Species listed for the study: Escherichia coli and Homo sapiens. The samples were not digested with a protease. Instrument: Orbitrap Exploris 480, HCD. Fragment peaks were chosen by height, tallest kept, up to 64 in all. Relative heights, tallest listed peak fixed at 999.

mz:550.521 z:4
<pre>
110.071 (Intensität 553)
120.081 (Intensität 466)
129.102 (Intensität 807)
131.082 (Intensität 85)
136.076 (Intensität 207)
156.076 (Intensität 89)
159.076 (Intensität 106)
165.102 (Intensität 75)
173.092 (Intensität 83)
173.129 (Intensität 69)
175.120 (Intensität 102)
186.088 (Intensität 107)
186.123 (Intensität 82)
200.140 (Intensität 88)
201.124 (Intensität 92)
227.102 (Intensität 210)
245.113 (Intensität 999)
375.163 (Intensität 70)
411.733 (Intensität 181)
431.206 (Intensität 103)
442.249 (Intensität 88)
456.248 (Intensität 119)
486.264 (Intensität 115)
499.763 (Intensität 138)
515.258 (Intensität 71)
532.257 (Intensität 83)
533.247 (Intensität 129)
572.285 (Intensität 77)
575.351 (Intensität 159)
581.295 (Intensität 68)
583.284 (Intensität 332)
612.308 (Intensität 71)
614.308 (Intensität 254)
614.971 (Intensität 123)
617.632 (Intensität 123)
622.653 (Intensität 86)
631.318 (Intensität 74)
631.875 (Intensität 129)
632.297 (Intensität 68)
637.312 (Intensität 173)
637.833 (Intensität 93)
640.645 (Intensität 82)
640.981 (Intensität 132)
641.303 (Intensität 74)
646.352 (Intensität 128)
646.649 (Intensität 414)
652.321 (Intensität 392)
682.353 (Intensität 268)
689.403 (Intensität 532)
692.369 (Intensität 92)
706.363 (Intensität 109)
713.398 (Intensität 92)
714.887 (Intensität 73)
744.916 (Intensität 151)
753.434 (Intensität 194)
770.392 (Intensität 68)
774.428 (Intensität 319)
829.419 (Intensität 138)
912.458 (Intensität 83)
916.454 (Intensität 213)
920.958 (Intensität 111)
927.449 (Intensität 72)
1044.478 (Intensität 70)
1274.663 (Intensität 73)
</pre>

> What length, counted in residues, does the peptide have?
The peptide is 19 residues long.

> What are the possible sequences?
1. SAFRALQHSYLHKDEGNPE, confident

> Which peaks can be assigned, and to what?
- Imm-H, 110.071
- Imm-F, 120.081
- a2, 131.082
- Imm-Y, 136.076
- b2, 159.076
- y2-18, 227.102
- y2, 245.113
- b8(2+), 456.248
- b9(2+), 499.763
- b10-18(2+), 572.285
- b10(2+), 581.295
- b16(3+), 614.308
- b11(2+), 637.833
- b17(3+), 652.321
- b12(2+), 706.363
- b7, 774.428
- b16(2+), 920.958
- b11, 1274.663

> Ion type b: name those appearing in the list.
b2, b7, b8, b9, b10, b11, b12, b16 and b17.

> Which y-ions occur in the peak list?
y2.

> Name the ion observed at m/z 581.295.
The m/z 581.295 peak is b10(2+), meaning the first 10 residues (SAFRALQHSY), charge 2+.